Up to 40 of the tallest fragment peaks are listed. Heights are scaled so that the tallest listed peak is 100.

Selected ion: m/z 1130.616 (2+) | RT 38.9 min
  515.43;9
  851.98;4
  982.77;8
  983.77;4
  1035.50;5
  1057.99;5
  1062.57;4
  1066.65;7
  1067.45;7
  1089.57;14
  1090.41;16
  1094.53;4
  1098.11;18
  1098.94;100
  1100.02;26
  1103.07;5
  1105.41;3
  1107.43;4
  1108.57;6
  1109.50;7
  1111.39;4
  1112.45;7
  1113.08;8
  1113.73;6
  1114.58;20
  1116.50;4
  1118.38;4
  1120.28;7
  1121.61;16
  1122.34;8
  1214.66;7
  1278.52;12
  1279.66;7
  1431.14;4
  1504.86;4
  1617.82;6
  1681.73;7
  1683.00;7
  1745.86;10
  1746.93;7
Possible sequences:
#1 RTM(ox)TEVGGSVEDLILKGPITK [strong]
Calculated monoisotopic mass: 2259.2144 Da
Share of listed intensity explained: 20%
Bond coverage: 4 of 20
Protein match: Cathepsin D (Ctsd, P18242)
Location: 34-54
Neutral mass: 2259.217 Da
Peak assignments: y5 = 515.43 | y9 = 982.77 | y9 M+1 = 983.77 | precursor-H2O(2+) = 1121.61 | b12 = 1278.52 | b12 M+1 = 1279.66 | b14 = 1504.86 | b15 = 1617.82 | b16 = 1745.86 | b16 M+1 = 1746.93

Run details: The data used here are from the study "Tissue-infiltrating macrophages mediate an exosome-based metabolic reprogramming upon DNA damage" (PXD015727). Sampled organism(s): Mus musculus. Sample details: run type: fraction series; material: bone marrow-derived macrophage conditioned medium; medium: serum-free medium; time: 24 hours culture; extract: SDS-PAGE gel slices, in-gel trypsin digest. Digested with trypsin. Measurements were performed with LTQ Orbitrap as the instrument. Expect fragment mass errors of up to 0.5 m/z.